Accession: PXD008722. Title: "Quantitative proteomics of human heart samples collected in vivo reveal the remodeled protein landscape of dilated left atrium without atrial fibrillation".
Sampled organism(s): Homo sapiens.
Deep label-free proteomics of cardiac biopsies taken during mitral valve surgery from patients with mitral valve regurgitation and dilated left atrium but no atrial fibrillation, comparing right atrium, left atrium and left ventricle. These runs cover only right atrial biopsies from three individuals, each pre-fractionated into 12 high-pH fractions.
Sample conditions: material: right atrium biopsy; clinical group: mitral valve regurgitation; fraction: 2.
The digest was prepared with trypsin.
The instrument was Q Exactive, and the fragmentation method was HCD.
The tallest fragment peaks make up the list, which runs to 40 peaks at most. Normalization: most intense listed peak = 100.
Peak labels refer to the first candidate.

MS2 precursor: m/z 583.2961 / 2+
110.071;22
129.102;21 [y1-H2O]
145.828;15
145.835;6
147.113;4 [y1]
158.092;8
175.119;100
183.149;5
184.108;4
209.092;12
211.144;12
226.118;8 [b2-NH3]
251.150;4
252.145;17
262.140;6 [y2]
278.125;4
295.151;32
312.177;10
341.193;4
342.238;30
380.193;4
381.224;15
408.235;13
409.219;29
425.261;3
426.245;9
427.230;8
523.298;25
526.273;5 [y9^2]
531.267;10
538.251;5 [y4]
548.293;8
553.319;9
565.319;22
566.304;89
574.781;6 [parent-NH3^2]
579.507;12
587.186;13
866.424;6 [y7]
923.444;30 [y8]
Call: NKGSLQFEDK
Confidence: 90%
Mods: none; Formula: C50H80N14O18; Precursor mass error: +0.1 ppm; Bond coverage: 6 of 9; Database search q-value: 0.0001; Protein match: Cullin-5 (CUL5, Q93034); Protein positions: 9-18; Species: Homo sapiens; Order not fixed by the main ion series: S4-Q6, F7-E8